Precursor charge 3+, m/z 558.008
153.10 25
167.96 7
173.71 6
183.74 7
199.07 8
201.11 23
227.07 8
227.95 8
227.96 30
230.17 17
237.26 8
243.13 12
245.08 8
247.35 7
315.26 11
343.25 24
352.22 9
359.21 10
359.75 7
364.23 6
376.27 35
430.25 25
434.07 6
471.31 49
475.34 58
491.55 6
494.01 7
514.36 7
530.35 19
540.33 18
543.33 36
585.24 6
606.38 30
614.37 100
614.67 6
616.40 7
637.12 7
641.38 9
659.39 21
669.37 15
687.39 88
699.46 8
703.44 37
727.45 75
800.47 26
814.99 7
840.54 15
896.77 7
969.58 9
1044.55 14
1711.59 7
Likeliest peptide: (+229.16)-EAIALLEPMVK(+229.16)
Assignment confidence: 99%
Competing matches: none close
Theoretical neutral mass: 1671.0047 Da
Share of listed intensity explained: 48%
Bond coverage: 10 of 10
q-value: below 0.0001
Observed mass: 1671.002 Da
Stretches of unproven order: none
Ions assigned: 230.17 is intact tag | 243.13 is internal-LE | 352.22 is y4^2+ | 359.21 is b1 | 376.27 is y1 | 430.25 is b2 | 475.34 is y2 | 543.33 is b3 | 606.38 is y3 | 614.37 is b4 | 699.46 is a5 | 703.44 is y4 | 727.45 is b5 | 840.54 is b6 | 969.58 is b7

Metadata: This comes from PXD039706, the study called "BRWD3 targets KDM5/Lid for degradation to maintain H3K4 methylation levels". The sample derives from Drosophila melanogaster. Sample conditions: material: embryos; time: 18-24 h after egg laying; extract: anti-HA immunoprecipitation; mixed conditions: BRWD3-HA IP and Oregon-R control IP, 3 replicates each. Enzymatic digestion was performed using trypsin. Acquisition details: instrument Orbitrap Fusion, fragmentation HCD.